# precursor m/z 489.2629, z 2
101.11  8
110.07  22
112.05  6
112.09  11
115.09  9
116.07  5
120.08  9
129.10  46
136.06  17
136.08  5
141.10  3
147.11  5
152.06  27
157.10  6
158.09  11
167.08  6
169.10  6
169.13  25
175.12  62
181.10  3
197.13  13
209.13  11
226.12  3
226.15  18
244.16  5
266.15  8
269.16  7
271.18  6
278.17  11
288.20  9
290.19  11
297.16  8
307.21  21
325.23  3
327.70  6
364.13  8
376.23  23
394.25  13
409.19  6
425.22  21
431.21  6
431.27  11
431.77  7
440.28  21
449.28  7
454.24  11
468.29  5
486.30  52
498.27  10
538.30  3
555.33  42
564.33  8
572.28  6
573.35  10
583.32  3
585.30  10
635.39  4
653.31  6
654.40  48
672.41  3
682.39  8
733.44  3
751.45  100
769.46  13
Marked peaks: [(175.12, "y1 +R"), (288.20, "y2 +I"), (486.30, "y4 +PT"), (653.31, "y5 +S(ph)"), (425.22, "y7(2+) +PV"), (226.15, "b2 +KP"), (325.23, "b3 +V"), (158.09, "y1-17"), (271.18, "y2-17"), (468.29, "y4-18"), (555.33, "y5-98"), (278.17, "y5-98(2+)"), (654.40, "y6-98"), (327.70, "y6-98(2+)"), (751.45, "y7-98"), (376.23, "y7-98(2+)"), (209.13, "b2-17"), (307.21, "b3-18"), (394.25, "b4-98"), (101.11, "a1"), (440.28, "precursor-98(2+)"), (169.13, "internal PV-28"), (197.13, "internal PV"), (364.13, "internal PVS(ph)"), (112.09, "immonium R-17")]
Proposed peptide: KPVS(ph)PTIR
Estimated confidence: 99%
Chemical formula: C40H73N12O14P
Monoisotopic mass: 976.5107 Da
Mass error: +0.6 ppm
Share of listed intensity explained: 62%
Cleavages seen: 6 of 7
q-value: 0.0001
Protein match: Uncharacterized protein (NCU09017, Q7S0R6)
Protein's organism: Neurospora crassa
Precursor neutral mass: 976.511 Da
Residues the ladder does not order: P5-T6

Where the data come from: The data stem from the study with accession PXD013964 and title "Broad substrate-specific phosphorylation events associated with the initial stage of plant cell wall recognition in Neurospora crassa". Sample: Neurospora crassa. Digestion of the proteins employed trypsin. Tandem mass spectra were obtained on Q Exactive.